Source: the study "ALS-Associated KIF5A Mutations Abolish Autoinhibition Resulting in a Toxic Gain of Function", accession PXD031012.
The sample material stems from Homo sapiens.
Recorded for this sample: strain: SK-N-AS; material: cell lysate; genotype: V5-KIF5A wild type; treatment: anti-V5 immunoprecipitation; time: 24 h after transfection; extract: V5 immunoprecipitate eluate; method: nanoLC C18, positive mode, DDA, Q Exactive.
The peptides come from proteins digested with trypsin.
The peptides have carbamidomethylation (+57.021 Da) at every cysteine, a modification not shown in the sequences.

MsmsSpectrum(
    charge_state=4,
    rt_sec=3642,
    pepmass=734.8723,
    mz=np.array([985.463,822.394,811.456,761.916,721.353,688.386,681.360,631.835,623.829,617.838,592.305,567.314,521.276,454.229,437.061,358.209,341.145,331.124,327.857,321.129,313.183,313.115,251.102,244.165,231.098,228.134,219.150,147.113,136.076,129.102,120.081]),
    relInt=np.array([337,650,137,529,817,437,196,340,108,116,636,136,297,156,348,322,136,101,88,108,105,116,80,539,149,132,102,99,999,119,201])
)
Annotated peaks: [(147.113, "y1"), (244.165, "y2"), (358.209, "y3"), (521.276, "y4"), (592.305, "y5"), (721.353, "y6"), (822.394, "y7"), (985.463, "y8"), (681.360, "b6"), (631.835, "b11^2"), (688.386, "b12^2"), (761.916, "b13^2"), (811.456, "b14^2"), (129.102, "y1-H2O"), (228.134, "int. NI"), (231.098, "int. TE"), (313.115, "int. QSD-H2O"), (331.124, "int. QSD"), (341.145, "int. PEN"), (454.229, "int. PENI"), (567.314, "int. PENIL"), (120.081, "immonium F"), (136.076, "immonium Y")]
Peptide call: LTHTDLKPENILFVQSDYTEAYNPK [99%]
Elemental formula: C133H202N32O43
Calculated mass: 2935.4604 Da
Mass error: -0.1 ppm
Share of listed intensity explained: 88%
Bonds covered: 13 of 24
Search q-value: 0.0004
Species: Homo sapiens